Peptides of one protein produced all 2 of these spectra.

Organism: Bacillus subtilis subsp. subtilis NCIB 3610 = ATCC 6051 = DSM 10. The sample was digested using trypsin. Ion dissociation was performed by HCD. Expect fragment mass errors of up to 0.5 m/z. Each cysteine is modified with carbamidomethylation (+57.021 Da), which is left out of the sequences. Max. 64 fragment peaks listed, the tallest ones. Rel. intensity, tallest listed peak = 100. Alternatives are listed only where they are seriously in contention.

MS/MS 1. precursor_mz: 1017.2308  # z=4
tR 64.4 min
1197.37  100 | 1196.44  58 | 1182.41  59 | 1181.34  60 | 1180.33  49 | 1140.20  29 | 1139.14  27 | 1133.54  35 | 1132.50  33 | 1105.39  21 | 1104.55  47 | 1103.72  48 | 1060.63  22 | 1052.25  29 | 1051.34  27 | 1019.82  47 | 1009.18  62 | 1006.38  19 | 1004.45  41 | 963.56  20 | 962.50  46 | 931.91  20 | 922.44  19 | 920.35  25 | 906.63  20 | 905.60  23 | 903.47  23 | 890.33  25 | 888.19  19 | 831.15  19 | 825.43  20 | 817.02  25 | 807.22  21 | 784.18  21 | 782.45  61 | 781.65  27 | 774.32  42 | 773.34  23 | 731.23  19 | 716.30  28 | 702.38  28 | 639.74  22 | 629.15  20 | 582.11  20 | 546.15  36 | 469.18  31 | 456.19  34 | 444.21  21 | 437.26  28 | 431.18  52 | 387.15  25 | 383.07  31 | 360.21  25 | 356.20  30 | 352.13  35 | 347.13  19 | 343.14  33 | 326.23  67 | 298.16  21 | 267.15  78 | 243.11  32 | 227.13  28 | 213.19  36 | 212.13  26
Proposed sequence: MYGLSCHAMEPNNGINAGILLCEFLQQTELDDAGKR
Assignment confidence: 99%
Labelled peaks:
y3: 360.21
y4: 431.18
y5: 546.15
y7: 774.32
y8: 903.47
y9: 1004.45
y10: 1132.50
y14²⁺: 825.43
y15²⁺: 905.60
y19²⁺: 1103.72
y20²⁺: 1139.14
y21²⁺: 1196.44
b3: 352.13
b8: 920.35
b9: 1051.34
b10: 1180.33
b14²⁺: 781.65
a2: 267.15

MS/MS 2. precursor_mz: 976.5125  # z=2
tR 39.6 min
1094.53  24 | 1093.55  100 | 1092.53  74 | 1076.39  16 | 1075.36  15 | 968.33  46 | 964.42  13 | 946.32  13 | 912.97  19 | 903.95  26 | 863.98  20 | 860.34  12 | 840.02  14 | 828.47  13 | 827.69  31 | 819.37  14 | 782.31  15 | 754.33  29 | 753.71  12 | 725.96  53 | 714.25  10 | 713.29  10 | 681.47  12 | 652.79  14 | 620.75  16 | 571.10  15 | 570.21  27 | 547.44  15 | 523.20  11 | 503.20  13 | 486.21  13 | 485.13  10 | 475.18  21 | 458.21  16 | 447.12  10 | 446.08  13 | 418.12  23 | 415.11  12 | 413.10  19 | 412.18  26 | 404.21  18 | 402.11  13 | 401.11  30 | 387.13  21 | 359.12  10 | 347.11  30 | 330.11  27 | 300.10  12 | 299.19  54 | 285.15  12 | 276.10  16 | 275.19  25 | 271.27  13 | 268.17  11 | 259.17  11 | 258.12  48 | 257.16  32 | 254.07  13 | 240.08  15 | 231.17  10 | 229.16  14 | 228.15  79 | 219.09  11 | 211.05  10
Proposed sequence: AGVAFGPLFPGRPDSAHQK
Assignment confidence: 99%
Labelled peaks:
y2: 275.19
y3: 412.18
y5: 570.21
y7: 782.31
y10: 1092.53
y15²⁺: 827.69
b3: 228.15
b4: 299.19
b5: 446.08
b6: 503.20
b8: 713.29
y2-H2O: 257.16
y2-NH3: 258.12
a4: 271.27
a6: 475.18
precursor-NH3²⁺: 968.33

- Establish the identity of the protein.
  Putative dipeptidase YtjP (ytjP, O34944).

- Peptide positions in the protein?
  MYGLSCHAMEPNNGINAGILLCEFLQQTELDDAGKR (262-297), AGVAFGPLFPGRPDSAHQK (420-438).

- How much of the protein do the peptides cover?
  The peptides include 55 of the 463 residues of the protein (12%).